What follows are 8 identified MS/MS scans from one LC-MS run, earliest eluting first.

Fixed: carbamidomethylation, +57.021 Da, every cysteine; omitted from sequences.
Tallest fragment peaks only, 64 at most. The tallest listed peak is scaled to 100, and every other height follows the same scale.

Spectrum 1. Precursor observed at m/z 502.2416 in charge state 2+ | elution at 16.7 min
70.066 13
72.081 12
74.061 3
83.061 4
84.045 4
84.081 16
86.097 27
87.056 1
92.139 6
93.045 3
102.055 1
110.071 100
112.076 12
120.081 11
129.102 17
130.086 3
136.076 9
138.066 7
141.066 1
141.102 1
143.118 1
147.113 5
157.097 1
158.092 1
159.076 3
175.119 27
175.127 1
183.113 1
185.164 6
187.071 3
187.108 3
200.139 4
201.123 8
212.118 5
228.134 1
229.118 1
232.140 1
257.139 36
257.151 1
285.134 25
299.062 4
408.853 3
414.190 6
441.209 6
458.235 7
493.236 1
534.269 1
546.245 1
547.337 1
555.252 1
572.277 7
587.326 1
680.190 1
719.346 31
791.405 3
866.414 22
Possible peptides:
  HFFNPADR: 0.99
Precursor error: +1.5 ppm | Matched intensity: 63% | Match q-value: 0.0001
Peaks accounted for: 70.066 [imm(P)] | 87.056 [imm(N)] | 110.071 [imm(H)] | 120.081 [imm(F)] | 158.092 [y1-17] | 159.076 [AD-28 internal] | 175.119 [y1] | 187.071 [AD internal] | 257.139 [a2] | 285.134 [b2] | 414.190 [b3-18] | 441.209 [y4-17] | 458.235 [y4] | 493.236 [precursor-18(2+)] | 546.245 [b4] | 555.252 [y5-17] | 572.277 [y5] | 719.346 [y6] | 866.414 [y7]

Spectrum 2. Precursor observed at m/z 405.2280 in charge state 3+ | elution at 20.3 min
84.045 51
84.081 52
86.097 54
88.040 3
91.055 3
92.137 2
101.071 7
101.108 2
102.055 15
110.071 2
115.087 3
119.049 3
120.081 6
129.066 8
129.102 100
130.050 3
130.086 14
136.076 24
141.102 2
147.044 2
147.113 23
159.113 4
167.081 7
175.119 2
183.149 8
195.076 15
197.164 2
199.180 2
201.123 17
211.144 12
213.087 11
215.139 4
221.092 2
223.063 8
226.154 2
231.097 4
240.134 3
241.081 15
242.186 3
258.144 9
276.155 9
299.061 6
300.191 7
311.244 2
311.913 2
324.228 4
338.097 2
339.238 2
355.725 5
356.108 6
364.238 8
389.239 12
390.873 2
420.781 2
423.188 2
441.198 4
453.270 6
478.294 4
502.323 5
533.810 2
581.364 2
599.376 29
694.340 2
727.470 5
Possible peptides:
  EEDIKPLLEK: 0.99
Precursor error: +1.6 ppm | Matched intensity: 71% | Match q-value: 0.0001
Peaks accounted for: 84.045 [imm(E-18)] | 84.081 [imm(K-17)] | 86.097 [imm(L/I)] | 88.040 [imm(D)] | 101.108 [imm(K)] | 102.055 [a1] | 129.102 [y1-18] | 130.086 [y1-17] | 147.113 [y1] | 231.097 [a2] | 241.081 [b2-18] | 258.144 [y2-18] | 276.155 [y2] | 300.191 [y5(2+)] | 324.228 [PLL internal] | 339.238 [IKP internal] | 355.725 [y6-17(2+)] | 356.108 [b3-18] | 364.238 [y6(2+)] | 389.239 [y3] | 420.781 [y7(2+)] | 453.270 [PLLE internal] | 478.294 [y8(2+)] | 502.323 [y4] | 533.810 [y9-18(2+)] | 581.364 [y5-18] | 599.376 [y5] | 694.340 [b6-18] | 727.470 [y6]

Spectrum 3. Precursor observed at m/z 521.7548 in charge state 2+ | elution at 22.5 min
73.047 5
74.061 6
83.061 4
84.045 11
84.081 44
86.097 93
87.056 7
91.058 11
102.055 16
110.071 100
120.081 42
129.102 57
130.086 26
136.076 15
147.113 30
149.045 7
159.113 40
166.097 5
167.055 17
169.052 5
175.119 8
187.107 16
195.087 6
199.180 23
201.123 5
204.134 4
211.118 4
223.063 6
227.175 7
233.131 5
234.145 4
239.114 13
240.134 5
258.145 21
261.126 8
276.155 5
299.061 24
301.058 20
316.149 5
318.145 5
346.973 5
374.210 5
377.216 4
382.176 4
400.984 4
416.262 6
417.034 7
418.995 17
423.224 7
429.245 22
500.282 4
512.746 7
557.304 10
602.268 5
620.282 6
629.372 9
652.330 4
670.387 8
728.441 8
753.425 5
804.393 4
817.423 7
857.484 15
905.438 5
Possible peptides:
  HTSFFFEK: 0.99
Precursor error: +2.9 ppm | Matched intensity: 45% | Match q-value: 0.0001
Peaks accounted for: 74.061 [imm(T)] | 84.045 [imm(E-18)] | 84.081 [imm(K-17)] | 102.055 [imm(E)] | 110.071 [imm(H)] | 120.081 [imm(F)] | 129.102 [y1-18] | 130.086 [y1-17] | 147.113 [y1] | 211.118 [a2] | 239.114 [b2] | 258.145 [y2-18] | 276.155 [y2] | 382.176 [SFF internal] | 423.224 [y3] | 512.746 [precursor-18(2+)] | 602.268 [b5-18] | 620.282 [b5] | 804.393 [y6] | 905.438 [y7]
Further peaks fit a co-eluting peptide: IIM(+15.99)LGAPGAGK [z=2] - 204.134 [y2] | 227.175 [b2] | 374.210 [b3] | 429.245 [y5] | 500.282 [y6] | 557.304 [y7] | 670.387 [y8] | 817.423 [y9]

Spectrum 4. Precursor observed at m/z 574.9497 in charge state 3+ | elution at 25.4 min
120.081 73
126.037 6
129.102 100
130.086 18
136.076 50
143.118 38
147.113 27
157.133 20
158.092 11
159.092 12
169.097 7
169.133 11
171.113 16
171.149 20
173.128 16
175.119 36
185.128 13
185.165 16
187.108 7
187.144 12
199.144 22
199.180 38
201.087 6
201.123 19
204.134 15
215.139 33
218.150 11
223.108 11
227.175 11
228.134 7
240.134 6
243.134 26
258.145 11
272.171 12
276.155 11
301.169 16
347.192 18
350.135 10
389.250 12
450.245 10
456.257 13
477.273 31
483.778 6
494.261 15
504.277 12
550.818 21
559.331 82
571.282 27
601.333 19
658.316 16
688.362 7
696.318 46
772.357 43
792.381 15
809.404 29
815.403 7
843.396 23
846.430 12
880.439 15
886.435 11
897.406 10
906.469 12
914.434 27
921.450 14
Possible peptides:
  RGELDSNAALSDFAEK: 0.99
Precursor error: +3.0 ppm | Matched intensity: 43% | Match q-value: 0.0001
Peaks accounted for: 120.081 [imm(F)] | 129.102 [y1-18] | 130.086 [y1-17] | 147.113 [y1] | 258.145 [y2-18] | 276.155 [y2] | 347.192 [y3] | 350.135 [SDF internal] | 456.257 [b4] | 494.261 [y4] | 571.282 [b5] | 658.316 [b6] | 696.318 [y6] | 772.357 [b7] | 792.381 [y7-17] | 809.404 [y7] | 815.403 [a8] | 843.396 [b8] | 880.439 [y8] | 886.435 [a9] | 897.406 [b9-17] | 914.434 [b9]

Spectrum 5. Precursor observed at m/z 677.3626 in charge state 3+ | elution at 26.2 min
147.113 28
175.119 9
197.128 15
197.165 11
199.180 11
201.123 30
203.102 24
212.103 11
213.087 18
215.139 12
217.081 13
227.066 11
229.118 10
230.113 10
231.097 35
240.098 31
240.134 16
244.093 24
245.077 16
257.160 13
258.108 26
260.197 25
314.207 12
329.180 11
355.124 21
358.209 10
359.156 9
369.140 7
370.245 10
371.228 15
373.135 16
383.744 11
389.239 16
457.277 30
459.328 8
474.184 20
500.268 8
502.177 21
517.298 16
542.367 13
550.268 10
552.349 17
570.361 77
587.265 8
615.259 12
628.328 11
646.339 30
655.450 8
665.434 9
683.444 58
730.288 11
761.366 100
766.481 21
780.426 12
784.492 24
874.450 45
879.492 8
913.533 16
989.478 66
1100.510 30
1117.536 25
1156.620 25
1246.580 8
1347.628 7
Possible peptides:
  KQTVIITEQDIDEQELK: 0.99
Precursor error: +4.0 ppm | Matched intensity: 92% | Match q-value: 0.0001
Peaks accounted for: 147.113 [y1] | 197.128 [IT-18 internal] | 201.123 [TV internal] | 203.102 [TE-28 internal] | 212.103 [QT-18 internal] | 213.087 [TE-18 internal] | 215.139 [IT internal] | 217.081 [DE-28 internal] | 227.066 [DE-18 internal] | 229.118 [DI internal] | 230.113 [QT internal] | 231.097 [TE internal] | 240.098 [EQ-18 internal] | 240.134 [b2-17] | 244.093 [QD internal] | 245.077 [DE internal] | 257.160 [b2] | 258.108 [EQ internal] | 260.197 [y2] | 314.207 [TVI internal] | 329.180 [QTV internal] | 355.124 [EQD-18 internal] | 358.209 [b3] | 359.156 [TEQ internal] | 371.228 [y3-18] | 373.135 [EQD internal] | 383.744 [b7-18(2+)] | 389.239 [y3] | 457.277 [b4] | 474.184 [TEQD internal] | 500.268 [y4-17] | 502.177 [DEQE internal] | 517.298 [y4] | 542.367 [a5] | 550.268 [y9-18(2+)] | 552.349 [b5-18] | 570.361 [b5] | 628.328 [y5-18] | 646.339 [y5] | 655.450 [a6] | 665.434 [b6-18] | 683.444 [b6] | 761.366 [y6] | 766.481 [b7-18] | 784.492 [b7] | 874.450 [y7] | 913.533 [b8] | 989.478 [y8] | 1100.510 [y9-17] | 1117.536 [y9] | 1156.620 [b10] | 1246.580 [y10] | 1347.628 [y11]

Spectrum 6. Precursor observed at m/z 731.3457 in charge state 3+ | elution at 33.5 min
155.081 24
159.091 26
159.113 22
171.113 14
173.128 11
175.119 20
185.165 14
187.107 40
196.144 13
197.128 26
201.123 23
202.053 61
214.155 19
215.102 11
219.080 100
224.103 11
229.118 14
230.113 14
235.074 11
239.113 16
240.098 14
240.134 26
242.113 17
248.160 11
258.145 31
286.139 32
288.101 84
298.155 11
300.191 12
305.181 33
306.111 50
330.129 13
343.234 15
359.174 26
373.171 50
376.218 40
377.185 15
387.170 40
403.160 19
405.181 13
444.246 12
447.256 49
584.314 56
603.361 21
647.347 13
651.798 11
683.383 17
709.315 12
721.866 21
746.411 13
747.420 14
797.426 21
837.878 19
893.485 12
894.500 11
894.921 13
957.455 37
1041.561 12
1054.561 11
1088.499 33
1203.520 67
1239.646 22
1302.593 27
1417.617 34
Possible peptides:
  AM(+15.99)SVLSGLDVDMCNVHAAGTK: 0.99
Precursor error: +3.7 ppm | Matched intensity: 71% | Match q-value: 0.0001
Peaks accounted for: 155.081 [b2-64] | 159.113 [SV-28 internal] | 171.113 [GL internal] | 173.128 [LS-28 internal] | 187.107 [SV internal] | 201.123 [LS internal] | 215.102 [DV internal] | 219.080 [b2] | 229.118 [LD internal] | 230.113 [AGT internal] | 235.074 [M(+15.99)S internal] | 240.134 [LSG-18 internal] | 242.113 [b3-64] | 248.160 [y2] | 258.145 [LSG internal] | 286.139 [GLD internal] | 288.101 [b3-18] | 300.191 [SVL internal] | 305.181 [y3] | 306.111 [b3] | 330.129 [DVD internal] | 373.171 [SGLD internal] | 376.218 [y4] | 377.185 [a4] | 387.170 [b4-18] | 405.181 [b4] | 447.256 [y5] | 584.314 [y6] | 651.798 [y12(2+)] | 683.383 [y7] | 709.315 [y13(2+)] | 797.426 [y8] | 837.878 [y16(2+)] | 957.455 [y9] | 1088.499 [y10] | 1203.520 [y11] | 1302.593 [y12] | 1417.617 [y13]

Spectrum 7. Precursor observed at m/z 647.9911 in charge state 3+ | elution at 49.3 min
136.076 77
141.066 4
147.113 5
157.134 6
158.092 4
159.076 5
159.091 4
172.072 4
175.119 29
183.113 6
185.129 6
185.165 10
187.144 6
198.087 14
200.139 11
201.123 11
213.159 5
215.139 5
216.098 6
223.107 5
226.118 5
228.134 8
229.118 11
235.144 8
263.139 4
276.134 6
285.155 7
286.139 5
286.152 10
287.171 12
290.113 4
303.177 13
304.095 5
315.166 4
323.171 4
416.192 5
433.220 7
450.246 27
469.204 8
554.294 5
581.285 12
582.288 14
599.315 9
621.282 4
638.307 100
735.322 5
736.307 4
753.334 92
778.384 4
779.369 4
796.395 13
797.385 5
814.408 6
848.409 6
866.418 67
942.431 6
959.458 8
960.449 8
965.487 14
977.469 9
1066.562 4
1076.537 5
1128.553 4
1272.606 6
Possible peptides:
  ASGVGNIAGSYVLDGMFQR: 0.99
Precursor error: +5.2 ppm | Matched intensity: 91% | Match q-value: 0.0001
Peaks accounted for: 136.076 [imm(Y)] | 141.066 [b2-18] | 157.134 [IA-28 internal] | 158.092 [y1-17] | 159.076 [b2] | 172.072 [GN internal] | 175.119 [y1] | 185.129 [IA internal] | 185.165 [VL-28 internal] | 198.087 [b3-18] | 200.139 [NI-28 internal] | 201.123 [LD-28 internal] | 213.159 [VL internal] | 216.098 [b3] | 228.134 [NI internal] | 229.118 [LD internal] | 235.144 [YV-28 internal] | 263.139 [YV internal] | 276.134 [FQ internal] | 285.155 [GNI internal] | 286.139 [LDG internal] | 286.152 [y2-17] | 287.171 [a4] | 303.177 [y2] | 304.095 [DGM internal] | 315.166 [b4] | 433.220 [y3-17] | 450.246 [y3] | 469.204 [b6-17] | 581.285 [y4] | 582.288 [b7-17] | 599.315 [b7] | 621.282 [y5-17] | 638.307 [y5] | 735.322 [y6-18] | 736.307 [y6-17] | 753.334 [y6] | 796.395 [b10-18] | 797.385 [b10-17] | 814.408 [b10] | 848.409 [y7-18] | 866.418 [y7] | 959.458 [b11-18] | 960.449 [b11-17] | 965.487 [y8] | 977.469 [b11] | 1076.537 [b12] | 1128.553 [y9] | 1272.606 [y11]

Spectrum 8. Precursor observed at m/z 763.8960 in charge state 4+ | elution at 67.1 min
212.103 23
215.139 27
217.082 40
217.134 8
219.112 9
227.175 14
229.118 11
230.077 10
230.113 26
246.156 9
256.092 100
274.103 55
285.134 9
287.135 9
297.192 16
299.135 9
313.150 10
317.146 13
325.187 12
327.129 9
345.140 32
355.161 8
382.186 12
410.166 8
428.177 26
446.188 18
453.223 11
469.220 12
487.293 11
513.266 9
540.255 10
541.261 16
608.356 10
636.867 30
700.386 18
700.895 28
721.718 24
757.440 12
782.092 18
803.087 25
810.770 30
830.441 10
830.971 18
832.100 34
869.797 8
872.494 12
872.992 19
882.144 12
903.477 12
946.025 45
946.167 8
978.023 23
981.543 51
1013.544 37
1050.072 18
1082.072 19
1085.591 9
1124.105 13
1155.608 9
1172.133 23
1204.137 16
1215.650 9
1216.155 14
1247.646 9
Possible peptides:
  DTGATISPFHAFM(+15.99)FLQGLETLSLRVER: 0.99
Precursor error: +2.0 ppm | Matched intensity: 79% | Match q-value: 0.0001
Peaks accounted for: 212.103 [TGA-18 internal] | 215.139 [TI internal] | 217.082 [b2] | 219.112 [AF internal] | 229.118 [VE internal] | 230.113 [TGA internal] | 256.092 [b3-18] | 274.103 [b3] | 285.134 [FH internal] | 287.135 [y2-17] | 317.146 [a4] | 327.129 [b4-18] | 345.140 [b4] | 382.186 [PFH internal] | 428.177 [b5-18] | 446.188 [b5] | 453.223 [PFHA internal] | 469.220 [SPFH internal] | 487.293 [y8(2+)] | 541.261 [b6-18] | 608.356 [y10(2+)] | 636.867 [y11(2+)] | 700.895 [y12(2+)] | 721.718 [y18(3+)] | 757.440 [y13(2+)] | 803.087 [y20(3+)] | 830.971 [y14(2+)] | 832.100 [y21(3+)] | 869.797 [y22(3+)] | 903.477 [y23(3+)] | 946.025 [y16-64(2+)] | 946.167 [y25(3+)] | 978.023 [y16(2+)] | 981.543 [y17-64(2+)] | 1013.544 [y17(2+)] | 1050.072 [y18-64(2+)] | 1082.072 [y18(2+)] | 1085.591 [y9-17] | 1155.608 [y19(2+)] | 1172.133 [y20-64(2+)] | 1204.137 [y20(2+)] | 1215.650 [y21-64(2+)] | 1216.155 [y21-64(2+) M+1] | 1247.646 [y21(2+)]

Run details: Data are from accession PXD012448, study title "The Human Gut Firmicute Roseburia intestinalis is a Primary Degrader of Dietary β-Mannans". Sample source (organism): Roseburia intestinalis L1-82. Experimental condition: strain: L1-82; genome: PRJNA30005; medium: YCFA with 0.5% glucose; time: mid-exponential phase. Digestion protease: trypsin. Tandem mass spectra were obtained on Q Exactive by means of HCD fragmentation.